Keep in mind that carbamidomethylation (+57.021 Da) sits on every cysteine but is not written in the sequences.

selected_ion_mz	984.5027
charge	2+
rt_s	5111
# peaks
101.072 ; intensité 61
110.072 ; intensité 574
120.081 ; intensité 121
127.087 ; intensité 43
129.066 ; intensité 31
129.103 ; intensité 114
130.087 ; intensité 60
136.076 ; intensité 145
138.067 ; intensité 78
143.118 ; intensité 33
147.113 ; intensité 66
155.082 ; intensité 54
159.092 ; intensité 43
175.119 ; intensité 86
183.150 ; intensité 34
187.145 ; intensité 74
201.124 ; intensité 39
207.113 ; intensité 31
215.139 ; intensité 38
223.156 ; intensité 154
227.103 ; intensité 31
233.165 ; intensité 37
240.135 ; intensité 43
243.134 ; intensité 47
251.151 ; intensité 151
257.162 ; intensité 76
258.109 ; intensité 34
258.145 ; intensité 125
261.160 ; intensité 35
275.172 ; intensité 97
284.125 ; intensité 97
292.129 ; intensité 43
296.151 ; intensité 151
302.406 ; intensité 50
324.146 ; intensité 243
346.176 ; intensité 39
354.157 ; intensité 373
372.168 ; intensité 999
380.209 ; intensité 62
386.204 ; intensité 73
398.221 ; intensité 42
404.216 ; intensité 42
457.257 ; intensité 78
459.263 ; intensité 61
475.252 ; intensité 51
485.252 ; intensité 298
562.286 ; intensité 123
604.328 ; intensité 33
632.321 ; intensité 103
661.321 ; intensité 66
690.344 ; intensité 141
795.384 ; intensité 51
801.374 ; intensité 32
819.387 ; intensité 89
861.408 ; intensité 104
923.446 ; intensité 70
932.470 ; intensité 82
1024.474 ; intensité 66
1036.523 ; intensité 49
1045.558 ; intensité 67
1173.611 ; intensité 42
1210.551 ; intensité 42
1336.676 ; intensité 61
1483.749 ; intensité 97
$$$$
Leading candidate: SFHIFYQLIEGASAEQK
Probability: 99%
Other contenders: nothing close
Monoisotopic mass: 1966.9789 Da
Backbone bonds with an ion: 13 of 16
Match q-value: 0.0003
From protein: Unconventional myosin-Ie (MYO1E, Q12965)
Observed mass: 1966.991 Da
Peak labels:
- 147.113: y1
- 275.172: y2
- 404.216: y3
- 475.252: y4
- 562.286: y5
- 690.344: y7
- 819.387: y8
- 932.470: y9
- 1045.558: y10
- 1173.611: y11
- 1336.676: y12
- 1483.749: y13
- 372.168: b3
- 485.252: b4
- 632.321: b5
- 795.384: b6
- 923.446: b7
- 1036.523: b8
- 129.103: y1-H2O
- 130.087: y1-NH3
- 257.162: y2-H2O
- 258.145: y2-NH3
- 386.204: y3-H2O
- 801.374: y8-H2O
- 354.157: b3-H2O
- 207.113: a2
- 457.257: a4
- 604.328: a5
- 129.066: internal-GA
- 215.139: internal-IE-CO
- 223.156: internal-HI-CO
- 233.165: internal-IF-CO
- 243.134: internal-IE
- 251.151: internal-HI
- 258.109: internal-EQ
- 261.160: internal-IF
- 292.129: internal-YQ
- 398.221: internal-FHI
- 101.072: Q immonium
- 110.072: H immonium
- 120.081: F immonium
- 136.076: Y immonium

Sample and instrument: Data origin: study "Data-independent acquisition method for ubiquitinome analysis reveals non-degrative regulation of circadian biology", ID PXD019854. The biological material was derived from Homo sapiens. Experimental condition: strain: U2OS; material: cells; treatment: MG132 (proteasome inhibitor); dose: 10 µM; time: 4 h; medium: DMEM with 10% fetal bovine serum; extract: diGly (K-ε-GG) antibody enrichment; fraction: pool P2. The protease here was trypsin. The spectra come from Q Exactive, and fragmentation was by HCD.